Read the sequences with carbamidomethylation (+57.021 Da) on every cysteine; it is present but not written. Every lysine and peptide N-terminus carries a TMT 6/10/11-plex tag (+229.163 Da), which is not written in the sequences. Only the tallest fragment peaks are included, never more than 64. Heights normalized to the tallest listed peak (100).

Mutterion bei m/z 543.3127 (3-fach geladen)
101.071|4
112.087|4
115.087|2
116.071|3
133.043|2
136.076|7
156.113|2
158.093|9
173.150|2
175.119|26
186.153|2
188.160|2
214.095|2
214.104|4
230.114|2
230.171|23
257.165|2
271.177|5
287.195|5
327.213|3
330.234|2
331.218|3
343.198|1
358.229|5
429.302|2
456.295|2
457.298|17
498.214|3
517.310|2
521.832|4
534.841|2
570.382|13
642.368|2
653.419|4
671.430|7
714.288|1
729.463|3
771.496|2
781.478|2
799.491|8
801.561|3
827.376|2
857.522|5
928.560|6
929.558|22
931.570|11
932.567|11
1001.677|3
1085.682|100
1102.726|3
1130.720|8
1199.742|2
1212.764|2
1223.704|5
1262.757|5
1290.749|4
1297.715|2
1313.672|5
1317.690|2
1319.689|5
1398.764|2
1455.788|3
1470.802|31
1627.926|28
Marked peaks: 175.119: y(1)+ +R | 498.214: y(3)+ +CY | 714.288: y(5)+ +SE | 827.376: y(6)+ +L | 1297.715: y(8)+ +IK | 331.218: b(1)+ +T | 801.561: b(3)+ +IK | 1001.677: b(5)+ +LS | 1130.720: b(6)+ +E | 1290.749: b(7)+ +C | 158.093: y(1)-NH3+ | 1102.726: a(6)+ | 1262.757: a(7)+ | 1627.926: precursor+ | 112.087: immonium R-NH3 | 133.043: immonium C(cam) | 136.076: immonium Y | 230.171: whole tag
Interpretation: TIKLSECYR (99%)
Elemental formula: C66[13C]8H124N16[15N]2O20S
Mass error: -0.4 ppm
Share of listed intensity explained: 29%
Backbone bonds with an ion: 7 of 8
Protein: Formin-binding protein 1-like (FNBP1L, Q5T0N5)
Observed mass: 1626.916 Da
Order taken from the database: I2-K3

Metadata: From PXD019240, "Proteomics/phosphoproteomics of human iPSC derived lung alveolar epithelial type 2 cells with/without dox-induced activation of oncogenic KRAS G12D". Taxon: Homo sapiens. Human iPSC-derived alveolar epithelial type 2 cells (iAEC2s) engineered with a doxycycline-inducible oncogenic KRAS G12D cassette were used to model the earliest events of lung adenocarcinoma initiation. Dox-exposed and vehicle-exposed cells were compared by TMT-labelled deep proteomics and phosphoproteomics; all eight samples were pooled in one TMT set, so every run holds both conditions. The sample: strain: iPSC line with NKX2-1 GFP and SFTPC tdTomato reporters; material: iPSC-derived alveolar epithelial type 2 cells; genotype: doxycycline-inducible KRAS G12D in AAVS1; extract: whole proteome; tmt mix: doxycycline vs vehicle. Digestion protease: trypsin. Recorded on Q Exactive HF-X. Fragment m/z values are singly charged equivalents where a charge could be assigned, and as recorded otherwise.